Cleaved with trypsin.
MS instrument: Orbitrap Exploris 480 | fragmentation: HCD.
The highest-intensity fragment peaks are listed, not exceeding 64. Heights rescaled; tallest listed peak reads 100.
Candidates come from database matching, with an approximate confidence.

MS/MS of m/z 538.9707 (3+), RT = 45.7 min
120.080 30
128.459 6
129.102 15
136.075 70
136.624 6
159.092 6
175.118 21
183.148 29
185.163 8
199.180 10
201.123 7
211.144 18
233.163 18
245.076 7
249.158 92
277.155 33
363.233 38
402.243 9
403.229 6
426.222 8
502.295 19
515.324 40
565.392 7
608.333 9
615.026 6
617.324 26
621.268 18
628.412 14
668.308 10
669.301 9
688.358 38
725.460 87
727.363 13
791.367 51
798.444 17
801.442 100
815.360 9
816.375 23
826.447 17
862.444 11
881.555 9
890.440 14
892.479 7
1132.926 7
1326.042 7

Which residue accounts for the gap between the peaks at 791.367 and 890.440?
Spacing 99.073 -> valine (V), residue mass 99.068.

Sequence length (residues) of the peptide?
14 amino acid residues.

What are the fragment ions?
y1+ = 175.118, y6++ = 363.233, y3+ = 402.243, y4+ = 515.324, b5+ = 621.268, y5+ = 628.412, y6+ = 725.460, b7+ = 791.367, a8+ = 862.444, y8+ = 881.555, b8+ = 890.440

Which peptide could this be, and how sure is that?
RM[+15.9949]TDTIGVPILLNR
ID confidence: almost certain
Other candidates: none in contention

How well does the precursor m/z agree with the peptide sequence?
Calculated m/z: 538.9714; error: -1.3 ppm.

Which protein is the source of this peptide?
Asparagine--tRNA ligase, cytoplasmic (nars-1, Q19722), residues 423 to 436.

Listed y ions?
y1, y3, y4, y5, y6 and y8.